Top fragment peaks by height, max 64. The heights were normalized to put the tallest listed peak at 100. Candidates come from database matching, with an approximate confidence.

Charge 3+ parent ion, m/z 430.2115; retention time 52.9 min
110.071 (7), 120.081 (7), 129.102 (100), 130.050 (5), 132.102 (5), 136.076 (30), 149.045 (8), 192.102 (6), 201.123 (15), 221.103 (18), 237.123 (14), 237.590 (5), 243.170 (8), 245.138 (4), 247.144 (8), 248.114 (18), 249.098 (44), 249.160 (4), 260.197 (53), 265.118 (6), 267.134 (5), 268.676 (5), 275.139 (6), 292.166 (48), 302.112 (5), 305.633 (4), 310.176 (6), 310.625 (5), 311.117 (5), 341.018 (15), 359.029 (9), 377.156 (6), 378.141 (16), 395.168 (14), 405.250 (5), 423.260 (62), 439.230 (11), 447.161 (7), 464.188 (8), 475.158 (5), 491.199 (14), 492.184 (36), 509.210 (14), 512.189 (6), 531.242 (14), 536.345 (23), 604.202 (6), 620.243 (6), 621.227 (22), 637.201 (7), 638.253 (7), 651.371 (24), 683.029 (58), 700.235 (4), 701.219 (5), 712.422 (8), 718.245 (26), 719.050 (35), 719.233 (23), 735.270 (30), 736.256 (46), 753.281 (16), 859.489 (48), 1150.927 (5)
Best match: QHENEDIYKL
Confidence: very high
Modifications: none
Intensity explained: 52%
Order not shown by the fragments: Q1-E3
Fragment matches:
* 132.102 = y1
* 260.197 = y2
* 423.260 = y3
* 536.345 = y4
* 268.676 = y4^2+
* 651.371 = y5
* 395.168 = b3
* 509.210 = b4
* 638.253 = b5
* 753.281 = b6
* 243.170 = y2-NH3
* 405.250 = y3-H2O
* 248.114 = b2-H2O
* 249.098 = b2-NH3
* 377.156 = b3-H2O
* 378.141 = b3-NH3
* 491.199 = b4-H2O
* 492.184 = b4-NH3
* 620.243 = b5-H2O
* 621.227 = b5-NH3
* 310.625 = b5-H2O^2+
* 311.117 = b5-NH3^2+
* 735.270 = b6-H2O
* 736.256 = b6-NH3
* 292.166 = internal YK
* 110.071 = H immonium
* 136.076 = Y immonium

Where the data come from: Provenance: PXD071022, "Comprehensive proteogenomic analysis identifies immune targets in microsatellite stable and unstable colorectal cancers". Material from Homo sapiens was analysed. The workflow contained no protease digestion step. The spectra were recorded on Orbitrap Ascend.